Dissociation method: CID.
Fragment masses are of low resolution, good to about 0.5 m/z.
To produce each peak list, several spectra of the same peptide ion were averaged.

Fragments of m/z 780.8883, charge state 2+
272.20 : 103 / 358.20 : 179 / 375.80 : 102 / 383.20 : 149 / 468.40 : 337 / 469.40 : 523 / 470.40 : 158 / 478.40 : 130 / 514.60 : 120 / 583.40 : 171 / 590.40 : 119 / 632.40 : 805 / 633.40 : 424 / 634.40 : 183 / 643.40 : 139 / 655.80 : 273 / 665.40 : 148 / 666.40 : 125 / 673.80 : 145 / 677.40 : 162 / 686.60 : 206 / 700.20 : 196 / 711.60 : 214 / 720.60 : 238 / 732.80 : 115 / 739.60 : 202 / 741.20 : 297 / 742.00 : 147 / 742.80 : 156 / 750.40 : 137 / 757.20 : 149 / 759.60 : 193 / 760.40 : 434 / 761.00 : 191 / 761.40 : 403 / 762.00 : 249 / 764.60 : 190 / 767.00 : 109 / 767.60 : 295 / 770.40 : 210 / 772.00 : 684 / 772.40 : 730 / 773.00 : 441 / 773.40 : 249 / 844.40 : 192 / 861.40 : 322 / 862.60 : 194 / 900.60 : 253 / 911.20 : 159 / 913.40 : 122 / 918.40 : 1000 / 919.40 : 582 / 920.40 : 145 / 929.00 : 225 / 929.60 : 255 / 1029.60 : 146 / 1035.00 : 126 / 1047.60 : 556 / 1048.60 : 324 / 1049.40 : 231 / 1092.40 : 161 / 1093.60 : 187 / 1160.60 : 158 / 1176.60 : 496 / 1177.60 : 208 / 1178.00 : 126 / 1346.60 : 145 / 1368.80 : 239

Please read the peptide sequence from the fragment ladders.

In neutral form, the 2+ precursor at m/z 780.8883 has a mass of 1559.762 Da.

y ions: C-terminus first, starting mass water plus a proton (19.018):
y 469.40: +450.38 = a gap (residues unknown)
y 632.40: +163.00 = Y
y 760.40: +128.00 = K/Q
y 861.40: +101.00 = T
y 918.40: +57.00 = G
y 1047.60: +129.20 = E
y 1176.60: +129.00 = E
y 1346.60: +170.00 = a gap that fits A + V, or G + L/I (order open)
Gap from the last y ion to MH+: 214.17 = a gap that fits D + V, or L/I + T (order open)

Beginning at a proton (1.007), read the b ions from the N-terminus:
b 272.20: +271.19 = a gap that fits D + R (order open)
b 514.60: +242.40 = a gap that fits E + L/I, or K/Q + N (order open)
b 643.40: +128.80 = E
b 929.60: +286.20 = a gap (residues unknown)
b 1092.40: +162.80 = Y
What remains between the final b ion and the whole peptide (MH+, less water)? 450.36 = a gap (residues unknown)

Across the two ladders, b 272.20 to the complement of y 1346.60: 57.02 = G
Across the two ladders, b 272.20 to the complement of y 1176.60: 112.98 = L/I

That gives <214.17>GLEEGT(K/Q)Y<450.38>; these steps do not settle the rest. L = Leu or Ile.

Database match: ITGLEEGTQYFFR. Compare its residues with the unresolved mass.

IT accounts for the 214.17 gap (calc. 214.132).
FFR accounts for the 450.38 gap (calc. 450.238).
Total: 1559.762 Da calculated, 1559.762 Da from the precursor.

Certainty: 0.99
Matched peaks:
mz,ion
469.40,y3
632.40,y4
760.40,y5
861.40,y6
918.40,y7
1047.60,y8
1176.60,y9
1346.60,y11
272.20,b3
514.60,b5
643.40,b6
929.60,b9
1092.40,b10
900.60,y7-H2O
1029.60,y8-H2O
1368.80,b12-H2O
772.00,parent-H2O^2
470.40,y3 13C
633.40,y4 13C
862.60,y6 13C
919.40,y7 13C
1048.60,y8 13C
1177.60,y9 13C